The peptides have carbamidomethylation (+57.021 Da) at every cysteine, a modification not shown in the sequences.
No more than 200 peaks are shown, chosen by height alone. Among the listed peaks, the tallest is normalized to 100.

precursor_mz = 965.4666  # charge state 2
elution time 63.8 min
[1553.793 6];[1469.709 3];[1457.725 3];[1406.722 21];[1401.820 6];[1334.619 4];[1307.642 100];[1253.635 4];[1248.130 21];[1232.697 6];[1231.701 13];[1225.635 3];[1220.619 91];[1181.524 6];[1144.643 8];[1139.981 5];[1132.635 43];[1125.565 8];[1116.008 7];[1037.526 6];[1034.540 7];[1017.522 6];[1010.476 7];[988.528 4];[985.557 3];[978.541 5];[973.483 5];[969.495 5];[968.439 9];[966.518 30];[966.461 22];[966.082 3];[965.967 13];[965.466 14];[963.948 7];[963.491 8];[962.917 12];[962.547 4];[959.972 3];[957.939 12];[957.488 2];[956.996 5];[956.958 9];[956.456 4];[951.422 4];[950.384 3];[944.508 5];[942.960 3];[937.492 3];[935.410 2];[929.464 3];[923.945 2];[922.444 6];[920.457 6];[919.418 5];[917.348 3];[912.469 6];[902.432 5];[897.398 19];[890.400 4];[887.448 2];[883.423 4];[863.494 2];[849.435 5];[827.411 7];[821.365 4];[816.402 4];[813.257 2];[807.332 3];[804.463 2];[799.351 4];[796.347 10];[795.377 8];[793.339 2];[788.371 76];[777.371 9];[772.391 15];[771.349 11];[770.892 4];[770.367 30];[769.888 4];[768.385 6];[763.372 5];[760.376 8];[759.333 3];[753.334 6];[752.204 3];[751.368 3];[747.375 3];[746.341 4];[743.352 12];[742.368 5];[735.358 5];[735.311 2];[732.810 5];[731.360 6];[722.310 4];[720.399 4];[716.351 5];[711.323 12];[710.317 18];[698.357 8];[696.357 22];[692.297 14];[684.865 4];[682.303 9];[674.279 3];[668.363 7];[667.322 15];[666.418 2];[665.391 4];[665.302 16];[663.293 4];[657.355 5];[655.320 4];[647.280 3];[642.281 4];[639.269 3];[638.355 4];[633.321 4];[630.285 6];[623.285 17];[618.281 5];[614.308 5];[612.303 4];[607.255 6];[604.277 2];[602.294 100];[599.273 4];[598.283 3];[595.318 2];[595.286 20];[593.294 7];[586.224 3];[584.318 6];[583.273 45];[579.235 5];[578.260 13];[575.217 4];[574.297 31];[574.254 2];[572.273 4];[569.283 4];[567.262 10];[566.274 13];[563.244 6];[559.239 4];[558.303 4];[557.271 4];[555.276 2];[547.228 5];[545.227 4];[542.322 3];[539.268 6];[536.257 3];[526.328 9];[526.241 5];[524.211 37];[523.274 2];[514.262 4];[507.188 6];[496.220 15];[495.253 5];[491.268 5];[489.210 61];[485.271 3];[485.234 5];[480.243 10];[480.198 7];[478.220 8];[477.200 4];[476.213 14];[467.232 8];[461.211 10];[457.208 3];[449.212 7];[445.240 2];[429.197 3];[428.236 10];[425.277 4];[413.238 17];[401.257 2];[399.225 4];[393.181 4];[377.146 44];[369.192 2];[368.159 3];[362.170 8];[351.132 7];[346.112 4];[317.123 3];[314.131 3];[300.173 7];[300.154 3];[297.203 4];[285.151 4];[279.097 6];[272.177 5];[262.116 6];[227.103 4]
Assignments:
y4 480.243
y6 682.303
y7 796.347
y8 897.398
y9 1010.476
y11 1220.619
y12 1307.642
y13 1406.722
y14 1553.793
b2 262.116
b3 377.146
b4 524.211
b5 623.285
b6 710.317
b8 920.457
y11-NH3++ 602.294
y14-H2O++ 768.385
y16-NH3++ 883.423
b4-NH3 507.188
b6-H2O 692.297
b8-H2O 902.432
a4 496.220
a5 595.286
precursor-H2O++ 956.456
precursor-NH3++ 956.958
precursor++ 965.466
int. DFV 362.170
int. PLLT 425.277
int. NDFV 476.213
b6 M+1 711.323
precursor++ M+1 965.967
precursor++ M+2 966.461
First choice: FNDFVSPLLTNSDFDAK
Reliability: 0.99
Runners-up: none
Chemical formula: C88H128N20O29
Calculated monoisotopic mass: 1928.9156 Da
Precursor mass error: +1.6 ppm
Explained intensity: 36%
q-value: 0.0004
Neutral mass: 1928.919 Da
Order not shown by the fragments: F1-N2, P7-L8, S12-D13, F14-K17

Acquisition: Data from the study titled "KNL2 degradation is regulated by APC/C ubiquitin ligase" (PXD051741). Sample species: Arabidopsis thaliana. Conditions of this sample: extract: IgG bead affinity purification, in-gel tryptic digest. Cleaved with trypsin. Measured on maXis.